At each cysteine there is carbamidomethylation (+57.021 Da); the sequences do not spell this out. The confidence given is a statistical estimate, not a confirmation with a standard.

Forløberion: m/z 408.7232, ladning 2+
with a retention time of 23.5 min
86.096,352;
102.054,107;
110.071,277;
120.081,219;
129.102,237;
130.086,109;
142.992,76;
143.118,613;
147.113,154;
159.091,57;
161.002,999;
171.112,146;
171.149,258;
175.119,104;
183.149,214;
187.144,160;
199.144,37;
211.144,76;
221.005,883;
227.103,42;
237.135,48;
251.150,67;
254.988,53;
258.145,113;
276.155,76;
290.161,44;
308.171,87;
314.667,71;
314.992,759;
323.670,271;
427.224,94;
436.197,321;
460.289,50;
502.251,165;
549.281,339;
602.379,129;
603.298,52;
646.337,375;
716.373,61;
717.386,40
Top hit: GLPLTCR (0.90)
PTMs: only the fixed ones; Molecular formula: C34H61N11O10S; Monoisotopic mass: 815.4324 Da; Error: -0.6 ppm; Cleavages seen: 4 of 6; Precursor neutral mass: 815.432 Da
Ions assigned:
175.119  y1
436.197  y3
549.281  y4
646.337  y5
323.670  y5^2
171.112  b2
314.667  y5-H2O^2
143.118  a2
86.096  imm. L/I

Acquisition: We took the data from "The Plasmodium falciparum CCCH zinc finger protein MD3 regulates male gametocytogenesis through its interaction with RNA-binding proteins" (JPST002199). Conditions of this sample: organism: Plasmodium falciparum. Peptides were generated by digestion with trypsin. Tandem mass spectra were obtained by HCD.